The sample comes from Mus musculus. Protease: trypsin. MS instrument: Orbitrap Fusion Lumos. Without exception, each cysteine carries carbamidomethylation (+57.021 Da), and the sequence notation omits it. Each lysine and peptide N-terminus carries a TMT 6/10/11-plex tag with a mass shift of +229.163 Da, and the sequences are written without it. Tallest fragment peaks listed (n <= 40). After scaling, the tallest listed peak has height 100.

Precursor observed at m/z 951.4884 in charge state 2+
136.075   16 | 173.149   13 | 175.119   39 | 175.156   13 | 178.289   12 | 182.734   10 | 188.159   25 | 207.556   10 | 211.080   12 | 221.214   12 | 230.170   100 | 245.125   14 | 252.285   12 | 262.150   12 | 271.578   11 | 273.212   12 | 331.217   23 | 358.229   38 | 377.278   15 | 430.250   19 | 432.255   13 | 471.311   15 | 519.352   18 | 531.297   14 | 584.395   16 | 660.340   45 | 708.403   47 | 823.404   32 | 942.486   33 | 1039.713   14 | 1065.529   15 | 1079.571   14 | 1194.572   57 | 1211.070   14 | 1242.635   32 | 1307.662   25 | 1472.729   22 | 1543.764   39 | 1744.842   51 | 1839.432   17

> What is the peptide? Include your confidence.
#1 EATEYEIELYGISR (high)

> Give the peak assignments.
y1 = 175.119; y2 = 262.150; y4 = 432.255; y6 = 708.403; y9 = 1079.571; y10 = 1242.635; y12 = 1472.729; y13 = 1543.764; b2 = 430.250; b3 = 531.297; b4 = 660.340; b5 = 823.404; b7 = 1065.529; b8 = 1194.572; b9 = 1307.662; y2-NH3 = 245.125; a1 = 331.217; p-H2O++ = 942.486; imm. Y = 136.075; tag ion = 230.170

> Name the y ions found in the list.
y1, y2, y4, y6, y9, y10, y12 and y13.

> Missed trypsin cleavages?
None were missed.